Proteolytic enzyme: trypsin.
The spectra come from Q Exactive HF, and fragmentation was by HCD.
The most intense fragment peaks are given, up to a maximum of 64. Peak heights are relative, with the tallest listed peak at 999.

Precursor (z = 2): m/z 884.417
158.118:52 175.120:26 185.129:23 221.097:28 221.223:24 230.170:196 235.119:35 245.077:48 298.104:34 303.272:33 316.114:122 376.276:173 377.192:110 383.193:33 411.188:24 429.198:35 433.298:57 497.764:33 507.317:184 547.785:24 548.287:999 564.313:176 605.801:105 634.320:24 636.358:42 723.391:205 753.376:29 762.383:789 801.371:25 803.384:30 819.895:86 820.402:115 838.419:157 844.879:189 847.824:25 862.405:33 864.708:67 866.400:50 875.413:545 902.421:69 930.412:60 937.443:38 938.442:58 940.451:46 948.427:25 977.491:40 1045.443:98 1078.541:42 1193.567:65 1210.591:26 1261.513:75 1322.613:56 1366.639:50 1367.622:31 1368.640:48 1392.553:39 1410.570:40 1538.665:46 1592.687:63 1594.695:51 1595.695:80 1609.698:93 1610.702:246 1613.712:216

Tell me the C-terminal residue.
Lysine, written K.

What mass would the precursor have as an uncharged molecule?
Using (m/z − 1.00728) × 2, the mass is 1766.819 Da.

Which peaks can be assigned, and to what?
376.276 y1 +K[TMT6plex], 507.317 y2 +M, 636.358 y3 +E, 723.391 y4 +S, 838.419 y5 +D, 497.764 y6++ +R, 548.287 y7++ +T, 1210.591 y8 +D, 605.801 y8++, 762.383 y11++ +ALE, 819.895 y12++ +D, 245.077 b2 +ED, 316.114 b3 +A, 429.198 b4 +L, 930.412 b8, 1045.443 b9 +D, 1261.513 b11 +SE, 1392.553 b12 +M, 820.402 y5-H2O, 977.491 y6-NH3, 1078.541 y7-NH3, 1193.567 y8-NH3, 1322.613 y9-NH3, 753.376 y11-H2O++, 298.104 b3-H2O, 411.188 b4-H2O, 902.421 a8, 875.413 p-H2O++, 185.129 int. AL, 230.170 tag ion

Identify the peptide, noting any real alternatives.
EDALEDTRDSEMK[TMT6plex]
Assignment confidence: 99%

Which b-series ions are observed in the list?
b2, b3, b4, b8, b9, b11 and b12.

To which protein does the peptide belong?
Clusterin (Clu, Q06890), residues 81 to 93.